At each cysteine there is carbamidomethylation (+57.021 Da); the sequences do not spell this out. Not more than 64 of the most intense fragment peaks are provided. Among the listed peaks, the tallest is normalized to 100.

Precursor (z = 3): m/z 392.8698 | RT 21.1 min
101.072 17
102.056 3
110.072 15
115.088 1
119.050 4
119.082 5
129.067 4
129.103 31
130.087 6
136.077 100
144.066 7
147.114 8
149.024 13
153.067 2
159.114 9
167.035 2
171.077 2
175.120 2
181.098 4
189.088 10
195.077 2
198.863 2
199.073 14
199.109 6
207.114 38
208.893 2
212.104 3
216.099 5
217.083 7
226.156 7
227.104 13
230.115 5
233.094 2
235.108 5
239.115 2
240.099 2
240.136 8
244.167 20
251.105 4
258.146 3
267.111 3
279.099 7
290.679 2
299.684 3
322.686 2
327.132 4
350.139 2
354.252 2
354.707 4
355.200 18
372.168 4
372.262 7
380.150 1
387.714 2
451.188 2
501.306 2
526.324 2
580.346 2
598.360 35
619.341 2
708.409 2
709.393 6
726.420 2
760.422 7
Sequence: AYDTQPEKPK (high)
Modified residues: none
Formula: C52H81N13O18
Calculated monoisotopic mass: 1175.5823 Da
Bonds covered: 8 of 9
Precursor neutral mass: 1175.588 Da
Explained peaks:
- immonium Q, 101.072
- immonium E, 102.056
- y1-H2O, 129.103
- y1-NH3, 130.087
- immonium Y, 136.077
- y1, 147.114
- internal DT-CO, 189.088
- internal DT-H2O, 199.073
- internal PE-CO, 199.109
- a2, 207.114
- internal TQ-H2O, 212.104
- internal DT, 217.083
- y2-H2O, 226.156
- internal PE, 227.104
- internal TQ, 230.115
- b2, 235.108
- internal EK-H2O, 240.136
- y2, 244.167
- internal YD-CO, 251.105
- internal EK, 258.146
- internal YD, 279.099
- y5-H2O^2+, 290.679
- y5^2+, 299.684
- b3, 350.139
- y3-H2O, 354.252
- y6-H2O^2+, 354.707
- y6-NH3^2+, 355.200
- y3, 372.262
- internal YDT, 380.150
- b4, 451.188
- y4, 501.306
- y5-H2O, 580.346
- y5, 598.360
- y6-H2O, 708.409
- y6-NH3, 709.393
- y6, 726.420

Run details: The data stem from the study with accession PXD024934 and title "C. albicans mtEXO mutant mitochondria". Taxonomy: Candida albicans. Conditions of this sample: material: isolated mitochondria; extract: FASP trypsin digest. Cleavage enzyme: trypsin. Acquisition details: instrument LTQ Orbitrap Elite, fragmentation HCD.